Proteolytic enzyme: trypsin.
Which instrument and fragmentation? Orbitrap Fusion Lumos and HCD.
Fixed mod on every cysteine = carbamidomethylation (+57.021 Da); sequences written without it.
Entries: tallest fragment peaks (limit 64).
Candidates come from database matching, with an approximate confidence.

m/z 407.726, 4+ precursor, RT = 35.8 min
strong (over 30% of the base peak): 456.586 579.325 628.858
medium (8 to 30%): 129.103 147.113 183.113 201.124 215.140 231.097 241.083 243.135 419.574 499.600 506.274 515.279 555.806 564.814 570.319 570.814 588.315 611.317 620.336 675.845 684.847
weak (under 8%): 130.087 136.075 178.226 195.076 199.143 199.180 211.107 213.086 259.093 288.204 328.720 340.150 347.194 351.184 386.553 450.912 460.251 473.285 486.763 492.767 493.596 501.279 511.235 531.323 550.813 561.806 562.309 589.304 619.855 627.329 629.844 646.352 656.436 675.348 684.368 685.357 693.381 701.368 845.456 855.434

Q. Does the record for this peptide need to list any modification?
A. No, none to report.

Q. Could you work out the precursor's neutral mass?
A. 1626.875 Da [(m/z − 1.00728) × 4].

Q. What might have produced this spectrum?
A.
* LEEVGVRAQDRLDK (confidence 99%)

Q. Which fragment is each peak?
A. 129.103 y1-H2O | 130.087 y1-NH3 | 147.113 y1 | 215.140 a2 | 231.097 int EE-CO | 241.083 int EE-H2O | 243.135 b2 | 259.093 int EE | 347.194 y12^4 | 386.553 y10^3 | 419.574 y11^3 | 492.767 y8-NH3^2 | 501.279 y8^2 | 531.323 y4 | 550.813 y9^2 | 570.319 y10-H2O^2 | 570.814 y10-NH3^2 | 579.325 y10^2 | 619.855 y11-H2O^2 | 628.858 y11^2 | 646.352 y5 | 684.368 y12-H2O^2 | 693.381 y12^2 | 845.456 y7